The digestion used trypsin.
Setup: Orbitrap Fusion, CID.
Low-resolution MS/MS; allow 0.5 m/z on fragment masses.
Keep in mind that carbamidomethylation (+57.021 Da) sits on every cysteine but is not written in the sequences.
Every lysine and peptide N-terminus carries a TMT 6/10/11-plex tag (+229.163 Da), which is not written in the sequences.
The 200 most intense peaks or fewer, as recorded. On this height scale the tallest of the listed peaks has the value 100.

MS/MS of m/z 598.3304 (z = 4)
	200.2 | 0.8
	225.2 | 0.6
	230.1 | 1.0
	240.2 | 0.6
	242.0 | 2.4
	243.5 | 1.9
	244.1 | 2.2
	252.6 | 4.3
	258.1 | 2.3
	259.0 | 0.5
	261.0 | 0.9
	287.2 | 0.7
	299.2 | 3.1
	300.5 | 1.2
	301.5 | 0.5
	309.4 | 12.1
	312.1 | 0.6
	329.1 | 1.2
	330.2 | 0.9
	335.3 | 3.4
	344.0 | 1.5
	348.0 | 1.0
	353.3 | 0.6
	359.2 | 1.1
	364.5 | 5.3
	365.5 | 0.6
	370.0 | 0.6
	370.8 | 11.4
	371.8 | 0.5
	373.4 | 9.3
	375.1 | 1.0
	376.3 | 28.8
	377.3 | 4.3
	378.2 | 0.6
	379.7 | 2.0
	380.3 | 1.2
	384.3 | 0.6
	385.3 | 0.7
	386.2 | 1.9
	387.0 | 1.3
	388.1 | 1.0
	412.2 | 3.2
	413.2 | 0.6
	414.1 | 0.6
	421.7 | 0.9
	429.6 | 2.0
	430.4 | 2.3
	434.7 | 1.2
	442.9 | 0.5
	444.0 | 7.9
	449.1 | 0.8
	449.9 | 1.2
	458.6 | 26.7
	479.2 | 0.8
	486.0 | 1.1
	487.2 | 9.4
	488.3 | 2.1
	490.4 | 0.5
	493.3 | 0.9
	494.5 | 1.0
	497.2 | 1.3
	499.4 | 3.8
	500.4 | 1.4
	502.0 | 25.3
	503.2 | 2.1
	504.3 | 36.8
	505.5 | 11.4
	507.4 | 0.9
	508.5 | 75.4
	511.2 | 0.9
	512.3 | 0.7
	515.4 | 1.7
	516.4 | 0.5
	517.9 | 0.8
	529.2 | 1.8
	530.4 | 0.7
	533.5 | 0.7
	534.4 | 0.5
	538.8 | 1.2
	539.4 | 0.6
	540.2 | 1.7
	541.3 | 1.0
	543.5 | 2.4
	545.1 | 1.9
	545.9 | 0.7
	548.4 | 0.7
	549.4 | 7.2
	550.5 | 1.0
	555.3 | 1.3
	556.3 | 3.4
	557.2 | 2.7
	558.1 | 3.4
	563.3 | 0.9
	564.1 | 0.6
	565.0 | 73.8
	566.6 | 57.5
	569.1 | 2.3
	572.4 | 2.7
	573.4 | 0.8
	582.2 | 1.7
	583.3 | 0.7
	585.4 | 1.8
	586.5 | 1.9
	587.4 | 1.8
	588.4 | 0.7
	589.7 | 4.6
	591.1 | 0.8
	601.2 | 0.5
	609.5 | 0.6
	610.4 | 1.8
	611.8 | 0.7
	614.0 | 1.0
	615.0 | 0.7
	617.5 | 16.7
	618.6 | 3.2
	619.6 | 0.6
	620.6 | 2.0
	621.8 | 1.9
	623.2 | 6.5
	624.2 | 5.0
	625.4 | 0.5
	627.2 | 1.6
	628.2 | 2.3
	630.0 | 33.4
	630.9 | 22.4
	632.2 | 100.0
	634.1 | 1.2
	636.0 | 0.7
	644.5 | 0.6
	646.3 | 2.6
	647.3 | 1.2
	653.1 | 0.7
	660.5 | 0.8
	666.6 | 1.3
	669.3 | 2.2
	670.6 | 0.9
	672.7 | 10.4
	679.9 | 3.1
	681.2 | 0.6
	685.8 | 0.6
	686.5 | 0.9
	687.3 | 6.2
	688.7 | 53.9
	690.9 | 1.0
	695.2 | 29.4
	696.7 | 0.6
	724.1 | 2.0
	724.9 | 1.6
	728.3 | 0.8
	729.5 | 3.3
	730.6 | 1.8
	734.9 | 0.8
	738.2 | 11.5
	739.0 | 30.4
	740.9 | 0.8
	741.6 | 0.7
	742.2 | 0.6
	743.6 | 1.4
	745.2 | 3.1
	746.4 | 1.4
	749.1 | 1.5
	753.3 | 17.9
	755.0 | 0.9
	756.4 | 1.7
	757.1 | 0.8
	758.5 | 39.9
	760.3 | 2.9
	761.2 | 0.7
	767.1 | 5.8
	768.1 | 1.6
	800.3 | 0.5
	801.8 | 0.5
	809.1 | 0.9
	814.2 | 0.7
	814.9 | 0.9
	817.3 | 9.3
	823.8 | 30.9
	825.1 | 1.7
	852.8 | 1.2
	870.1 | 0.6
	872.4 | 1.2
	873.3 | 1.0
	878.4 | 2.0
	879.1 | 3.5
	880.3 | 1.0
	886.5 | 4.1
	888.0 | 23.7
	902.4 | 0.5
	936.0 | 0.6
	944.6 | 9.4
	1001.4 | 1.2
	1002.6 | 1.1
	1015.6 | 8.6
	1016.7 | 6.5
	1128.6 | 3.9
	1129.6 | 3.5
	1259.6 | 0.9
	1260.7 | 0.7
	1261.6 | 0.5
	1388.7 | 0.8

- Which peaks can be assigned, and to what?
  376.3 (y1+ +K); 504.3 (y2+ +Q); 617.5 (y3+ +I); 309.4 (y3++); 373.4 (y4++ +Q); 458.6 (y6++ +GL); 502.0 (y7++ +S); 566.6 (y8++ +E); 632.2 (y9++ +M); 688.7 (y10++ +L); 753.3 (y11++ +E); 817.3 (y12++ +Q); 487.2 (b2+ +EQ); 687.3 (b4+ +LS); 758.5 (b5+ +A); 886.5 (b6+ +Q); 1015.6 (b7+ +E); 508.5 (b7++); 1128.6 (b8+ +L); 565.0 (b8++); 695.2 (b10++ +ME); 738.2 (b11++ +S); 823.8 (b13++ +GL); 729.5 (b11-H2O++); 572.4 (a3+); 377.3 (y1+ isotope); 488.3 (b2+ isotope); 505.5 (y2+ isotope); 618.6 (y3+ isotope); 1129.6 (b8+ isotope)

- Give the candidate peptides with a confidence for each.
  - EQLSAQELMESGLQIQK (confidence 0.99)

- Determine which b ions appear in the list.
  b2, b4, b5, b6, b7, b8, b10, b11 and b13.

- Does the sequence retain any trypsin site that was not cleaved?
  It has none.

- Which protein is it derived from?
  TP53-binding protein 1 (TP53BP1, Q12888), residues 277 to 293.

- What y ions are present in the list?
  y1, y2, y3, y4, y6, y7, y8, y9, y10, y11 and y12.